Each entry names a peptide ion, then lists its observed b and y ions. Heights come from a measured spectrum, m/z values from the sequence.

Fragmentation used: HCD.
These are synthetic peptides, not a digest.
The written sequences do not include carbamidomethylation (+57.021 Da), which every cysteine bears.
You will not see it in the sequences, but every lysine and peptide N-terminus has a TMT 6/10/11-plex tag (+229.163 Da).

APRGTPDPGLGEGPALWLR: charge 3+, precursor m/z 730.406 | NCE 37
	175.1190   6 y1
	277.6842   3 b3 2+
	288.2030   2 y2
	301.2073   3 b1
	356.7188   2 b5 2+
	462.7587   100 b7 2+
	474.2823   2 y3
	539.7958   4 b9 2+
	587.3664   1 y4
	596.3378   3 b10 2+
	624.8485   2 b11 2+
	633.3537   2 y12 2+
	689.3698   3 b12 2+
	717.8806   4 b13 2+
	755.4563   3 y6
	766.4069   2 b14 2+
	801.9255   4 b15 2+
	812.4777   7 y7
	858.4675   3 b16 2+
	924.5101   4 b7
	941.5203   1 y8
	998.5418   5 y9
	1168.6473   1 y11
	1265.7001   17 y12

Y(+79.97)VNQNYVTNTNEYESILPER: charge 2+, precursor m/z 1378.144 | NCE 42
	175.1190   52 y1
	304.1616   3 y2
	401.2143   47 y3
	473.1999   100 b1
	514.2984   25 y4
	572.2683   17 b2
	627.3824   10 y5
	686.3112   43 b3
	714.4145   38 y6
	814.3698   23 b4
	843.4570   8 y7
	928.4127   32 b5
	1006.5204   19 y8
	1091.4761   18 b6
	1092.5138   5 y18 2+
	1190.5444   8 b7
	1249.6060   7 y10
	1350.6536   9 y11
	1464.6965   8 y12
	1565.7441   11 y13
	1664.8126   7 y14
	1941.9188   4 y16

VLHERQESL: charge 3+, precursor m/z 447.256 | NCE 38
	110.0706   93 H immonium
	132.1019   32 y1
	219.1339   13 y2
	290.1944   17 b3 2+
	329.2386   76 b1
	354.7157   7 b4 2+
	432.7663   41 b5 2+
	442.3227   100 b2
	449.7225   4 y7 2+
	496.7956   20 b6 2+
	561.3169   46 b7 2+
	579.3816   12 b3
	604.8329   9 b8 2+
	632.3362   9 y5
	708.4242   6 b4
	761.3788   19 y6
	898.4377   3 y7

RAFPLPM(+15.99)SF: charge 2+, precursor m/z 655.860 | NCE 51
	166.0863   59 y1
	253.1183   21 y2
	351.2184   100 b4 2+
	386.2713   81 b1
	407.7605   19 b5 2+
	457.3084   36 b2
	497.2065   5 y4
	604.3768   49 b3
	701.4296   33 b4
	814.5137   25 b5

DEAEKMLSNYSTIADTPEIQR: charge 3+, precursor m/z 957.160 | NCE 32
	175.1190   53 y1
	303.1775   9 y2
	345.1971   28 b1
	416.2616   23 y3
	474.2397   16 b2
	516.2923   23 b5 2+
	545.2769   8 b3
	581.8126   32 b6 2+
	638.3546   30 b7 2+
	642.3569   26 y5
	674.3195   22 b4
	681.8706   23 b8 2+
	738.8921   51 b9 2+
	743.4046   100 y6
	820.4237   26 b10 2+
	858.4316   21 y7
	863.9398   32 b11 2+
	914.4636   31 b12 2+
	929.4687   49 y8
	971.0056   9 b13 2+
	1006.5242   14 b14 2+
	1042.5527   17 y9
	1064.0376   30 b15 2+
	1143.6005   15 y10
	1230.6324   29 y11
	1348.1804   8 b20 2+
	1393.6958   17 y12
	1594.7708   9 y14
	1707.8549   8 y15

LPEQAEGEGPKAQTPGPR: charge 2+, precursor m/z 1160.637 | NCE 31
	329.1932   1 y3
	343.2543   45 b1
	426.2459   12 y4
	527.2936   4 y5
	569.3496   7 b3
	619.3644   3 y10 2+
	655.3522   2 y6
	697.4082   5 b4
	712.3964   7 y12 2+
	726.3893   3 y7
	768.4453   7 b5
	776.9177   2 y13 2+
	876.4655   7 y15 2+
	897.4879   21 b6
	948.0174   3 b14 2+
	954.5094   3 b7
	989.5132   100 y17 2+
	1083.5520   20 b8
	1140.5735   3 b9
	1180.7000   6 y9
	1237.7214   23 y10
	1423.7855   16 y12
	1552.8281   5 y13
	1623.8652   3 y14
	1751.9238   3 y15
	1978.0192   13 y17

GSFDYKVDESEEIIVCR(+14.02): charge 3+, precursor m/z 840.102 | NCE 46
	189.1346   81 y1
	287.1917   24 b1
	374.2237   30 b2
	448.2337   12 y3
	561.3177   10 y4
	578.8238   21 b6 2+
	628.3580   11 b7 2+
	636.3190   100 b4
	674.4018   15 y5
	685.8715   31 b8 2+
	750.3928   11 b9 2+
	799.3824   17 b5
	858.4301   11 b11 2+
	922.9514   11 b12 2+
	1019.5190   8 y8
	1148.5616   17 y9

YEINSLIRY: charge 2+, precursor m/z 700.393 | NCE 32
	182.0812   10 y1
	338.1823   12 y2
	393.2336   29 b1
	451.2664   8 y3
	522.2761   46 b2
	564.3504   6 y4
	609.8558   100 b8 2+
	635.3602   27 b3
	651.3824   15 y5
	749.4031   40 b4
	765.4254   23 y6
	836.4351   94 b5
	878.5094   46 y7
	949.5192   96 b6
	1007.5520   58 y8
	1062.6033   46 b7